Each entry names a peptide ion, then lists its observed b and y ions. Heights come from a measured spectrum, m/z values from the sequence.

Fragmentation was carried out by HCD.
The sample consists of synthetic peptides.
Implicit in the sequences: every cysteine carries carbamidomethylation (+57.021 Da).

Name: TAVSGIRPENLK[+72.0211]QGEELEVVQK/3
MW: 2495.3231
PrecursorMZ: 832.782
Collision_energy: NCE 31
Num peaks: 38
147.11 245 y1+
173.09 999 b2+
272.16 279 b3+
275.17 301 y2+
343.20 23 b7++
358.22 45 y6++
359.19 125 b4+
374.24 409 y3+
473.31 282 y4+
529.30 45 b6+
569.81 20 b11++
579.80 44 y10++
602.35 173 y5+
669.87 78 b12++
679.86 142 y11++
685.40 96 b7+
715.43 192 y6+
762.41 37 b14++
782.45 38 b8+
826.93 6 b15++
844.48 122 y7+
906.47 125 y15++
911.49 34 b9+
973.52 229 y8+
1012.52 30 b18++
1025.54 161 b10+
1030.54 443 y9+
1041.07 64 y17++
1062.05 27 b19++
1069.58 64 y18++
1113.09 459 y19++
1138.62 345 b11+
1158.60 250 y10+
1162.63 314 y20++
1338.74 82 b12+
1358.72 36 y11+
1585.84 14 y13+
1652.86 11 b15+

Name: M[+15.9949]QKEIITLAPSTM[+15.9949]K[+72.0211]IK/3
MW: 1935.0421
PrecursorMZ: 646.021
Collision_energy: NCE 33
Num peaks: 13
147.11 547 y1+
260.20 146 y2+
276.10 61 b2+
446.74 633 y7++
460.31 98 y3+
482.26 74 y8++
533.24 34 b4+
607.35 56 y4+
708.40 113 y5+
795.43 225 y6+
892.48 999 y7+
895.48 73 b15++
963.52 157 y8+

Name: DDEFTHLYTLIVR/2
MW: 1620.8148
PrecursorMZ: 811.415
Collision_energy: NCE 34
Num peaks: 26
175.12 289 y1+
231.06 346 b2+
274.19 91 y2+
360.10 497 b3+
387.27 77 y3+
500.36 85 y4+
507.17 75 b4+
507.81 336 y8++
558.33 125 y9++
601.40 284 y5+
608.22 86 b5+
631.87 91 y10++
696.39 100 y11++
745.28 176 b6+
753.90 62 y12++
764.47 999 y6+
858.36 203 b7+
877.55 962 y7+
1014.61 750 y8+
1021.43 53 b8+
1115.66 475 y9+
1122.47 36 b9+
1235.56 39 b10+
1262.73 127 y10+
1348.64 50 b11+
1391.77 17 y11+

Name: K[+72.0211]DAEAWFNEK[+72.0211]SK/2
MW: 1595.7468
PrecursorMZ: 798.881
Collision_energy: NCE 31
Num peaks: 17
147.11 883 y1+
234.14 314 y2+
316.15 999 b2+
387.19 615 b3+
434.26 431 y3+
563.30 235 y4+
582.25 219 b9++
587.27 202 b5+
677.35 485 y5+
682.31 66 b10++
824.41 413 y6+
920.41 59 b7+
1010.49 570 y7+
1081.53 672 y8+
1210.57 72 y9+
1281.61 137 y10+
1396.64 24 y11+